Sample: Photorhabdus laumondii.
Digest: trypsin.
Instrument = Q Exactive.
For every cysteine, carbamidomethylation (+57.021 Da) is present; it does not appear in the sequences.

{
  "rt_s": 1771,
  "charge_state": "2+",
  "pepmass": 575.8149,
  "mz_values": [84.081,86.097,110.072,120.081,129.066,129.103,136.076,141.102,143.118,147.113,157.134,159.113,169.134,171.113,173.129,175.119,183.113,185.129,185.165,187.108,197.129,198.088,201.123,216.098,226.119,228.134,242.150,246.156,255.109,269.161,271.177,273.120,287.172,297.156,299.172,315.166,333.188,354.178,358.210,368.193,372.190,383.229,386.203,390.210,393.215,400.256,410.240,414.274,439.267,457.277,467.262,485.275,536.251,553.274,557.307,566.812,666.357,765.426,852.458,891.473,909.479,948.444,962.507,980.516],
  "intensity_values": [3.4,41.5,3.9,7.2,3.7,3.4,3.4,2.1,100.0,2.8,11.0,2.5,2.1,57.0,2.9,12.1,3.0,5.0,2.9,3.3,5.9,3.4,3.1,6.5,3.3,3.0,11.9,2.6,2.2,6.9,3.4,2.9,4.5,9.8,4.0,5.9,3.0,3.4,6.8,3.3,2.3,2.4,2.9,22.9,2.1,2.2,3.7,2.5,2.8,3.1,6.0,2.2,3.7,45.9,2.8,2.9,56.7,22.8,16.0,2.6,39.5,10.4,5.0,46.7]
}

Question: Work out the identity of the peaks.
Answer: y_1 +R 175.119 | y_2 +A 246.156 | y_3 +S 333.188 | y_4 +G 390.210 | y_5 +Y 553.274 | y_6 +I 666.357 | y_7 +V 765.426 | y_8 +S 852.458 | y_9 +G 909.479 | y_10 +A 980.516 | b_2 +GI 171.113 | b_3 +A 242.150 | b_4 +G 299.172 | b_5 +S 386.203 | b_6 +V 485.275 | y_5-NH3 536.251 | y_9-H2O 891.473 | y_10-H2O 962.507 | b_5-H2O 368.193 | b_6-H2O 467.262 | a_2 143.118 | a_4 271.177 | a_5 358.210 | a_6 457.277 | prec-H2O++ 566.812 | int. AG 129.066 | int. IA-CO 157.134 | int. SV-CO 159.113 | int. IA 185.129 | int. SV 187.108 | int. AGS-H2O 198.088 | int. AGS 216.098 | int. AGSV 315.166 | imm L/I 86.097 | imm Y 136.076

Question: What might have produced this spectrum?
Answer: GIAGSVIYGSAR [99%]

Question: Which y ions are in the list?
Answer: y1, y2, y3, y4, y5, y6, y7, y8, y9 and y10.

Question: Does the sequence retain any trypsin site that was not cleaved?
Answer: None present.